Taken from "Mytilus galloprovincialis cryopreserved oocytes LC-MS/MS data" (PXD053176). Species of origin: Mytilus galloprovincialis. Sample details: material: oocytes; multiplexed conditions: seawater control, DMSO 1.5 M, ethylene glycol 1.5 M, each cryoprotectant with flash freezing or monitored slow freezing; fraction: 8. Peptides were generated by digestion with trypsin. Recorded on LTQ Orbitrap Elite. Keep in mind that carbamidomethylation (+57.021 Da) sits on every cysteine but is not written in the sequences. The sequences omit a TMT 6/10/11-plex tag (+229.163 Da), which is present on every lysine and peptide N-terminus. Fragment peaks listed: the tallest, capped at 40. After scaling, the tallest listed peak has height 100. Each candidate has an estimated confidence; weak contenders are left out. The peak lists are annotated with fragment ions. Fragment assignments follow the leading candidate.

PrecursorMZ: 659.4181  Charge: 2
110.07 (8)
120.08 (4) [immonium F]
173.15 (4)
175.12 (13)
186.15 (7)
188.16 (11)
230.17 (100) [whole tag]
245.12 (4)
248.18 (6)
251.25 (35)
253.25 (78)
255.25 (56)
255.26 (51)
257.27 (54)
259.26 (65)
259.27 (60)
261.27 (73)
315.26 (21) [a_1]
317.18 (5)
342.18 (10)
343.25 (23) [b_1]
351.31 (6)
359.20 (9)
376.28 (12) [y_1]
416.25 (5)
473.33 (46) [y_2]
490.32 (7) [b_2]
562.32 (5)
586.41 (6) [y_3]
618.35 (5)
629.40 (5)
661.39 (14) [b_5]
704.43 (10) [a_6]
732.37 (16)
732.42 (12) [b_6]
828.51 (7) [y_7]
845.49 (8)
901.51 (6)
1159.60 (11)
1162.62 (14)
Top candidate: LFGGGALPK, firm
Modifications: only the fixed ones
Molecular formula: C57[13C]8H106N12[15N]2O14
Theoretical neutral mass: 1316.8222 Da
Precursor error: -0.4 ppm
Explained intensity: 29%
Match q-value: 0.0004
Protein: Large ribosomal subunit protein mL51 (MGAL_10B061074, A0A8B6FV54)
Location: 98-106
Observed mass: 1316.822 Da